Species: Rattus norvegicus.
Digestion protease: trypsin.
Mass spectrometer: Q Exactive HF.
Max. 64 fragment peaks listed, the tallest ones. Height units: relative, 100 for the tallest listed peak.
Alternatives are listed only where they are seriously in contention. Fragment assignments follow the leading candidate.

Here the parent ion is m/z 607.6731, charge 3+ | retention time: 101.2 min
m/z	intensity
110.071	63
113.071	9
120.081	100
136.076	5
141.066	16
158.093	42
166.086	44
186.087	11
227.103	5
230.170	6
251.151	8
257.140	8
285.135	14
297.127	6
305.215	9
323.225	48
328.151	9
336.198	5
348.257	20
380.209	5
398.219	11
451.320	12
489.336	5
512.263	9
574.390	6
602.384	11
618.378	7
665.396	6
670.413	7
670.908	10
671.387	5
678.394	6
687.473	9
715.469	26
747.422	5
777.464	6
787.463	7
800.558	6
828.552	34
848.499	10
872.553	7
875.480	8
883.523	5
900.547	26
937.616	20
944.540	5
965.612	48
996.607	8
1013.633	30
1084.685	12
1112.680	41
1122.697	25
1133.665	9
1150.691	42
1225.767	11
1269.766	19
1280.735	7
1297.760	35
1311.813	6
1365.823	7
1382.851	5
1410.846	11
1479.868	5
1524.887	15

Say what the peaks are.
| m/z | ion |
|---|---|
| 110.071 | imm. H |
| 120.081 | imm. F |
| 166.086 | y_1 |
| 297.127 | y_2 |
| 305.215 | cleaved tag |
| 398.219 | internal IHF |
| 512.263 | internal HFIN |
| 787.463 | b_5 |
| 872.553 | a_6 |
| 883.523 | b_6-17 |
| 900.547 | b_6 |
| 996.607 | b_7-17 |
| 1013.633 | b_7 |
| 1122.697 | a_8 |
| 1133.665 | b_8-17 |
| 1150.691 | b_8 |
| 1269.766 | a_9 |
| 1280.735 | b_9-17 |
| 1297.760 | b_9 |
| 1382.851 | a_10 |
| 1410.846 | b_10 |
| 1524.887 | b_11 |

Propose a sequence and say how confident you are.
1. [TMTpro]-NAPSLLIHFINMF [0.99]

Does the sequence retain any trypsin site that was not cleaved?
The peptide contains none.

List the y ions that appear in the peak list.
y1 and y2.

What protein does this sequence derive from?
V-type proton ATPase 116 kDa subunit a 1 (Atp6v0a1, P25286), residues 605 to 617.